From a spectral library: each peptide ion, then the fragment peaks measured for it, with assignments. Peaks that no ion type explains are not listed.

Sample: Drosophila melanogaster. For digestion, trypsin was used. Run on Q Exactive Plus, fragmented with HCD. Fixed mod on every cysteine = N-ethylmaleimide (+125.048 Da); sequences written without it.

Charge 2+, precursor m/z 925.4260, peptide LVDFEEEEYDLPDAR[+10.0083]
136.076,0.238 [immonium Y]
185.128,0.147 [y1]
185.165,0.654 [a2]
213.160,0.408 [b2]
235.108,0.164 [DF-CO internal]
256.165,0.660 [y2]
259.093,0.082 [EE internal]
263.103,0.128 [DF internal]
277.118,0.085 [FE internal]
328.187,0.429 [b3]
392.145,0.171 [DFE internal]
447.260,0.145 [a4]
468.245,1.000 [y4]
475.256,0.088 [b4]
521.189,0.101 [DFEE internal]
581.329,0.646 [y5]
604.298,0.102 [b5]
696.354,0.301 [y6]
733.340,0.080 [b6]
859.419,0.426 [y7]
988.462,0.380 [y8]
991.425,0.087 [b8]
1117.504,0.375 [y9]
1246.548,0.481 [y10]
1375.590,0.350 [y11]
1522.657,0.142 [y12]
1637.687,0.372 [y13]
Match confidence: 99%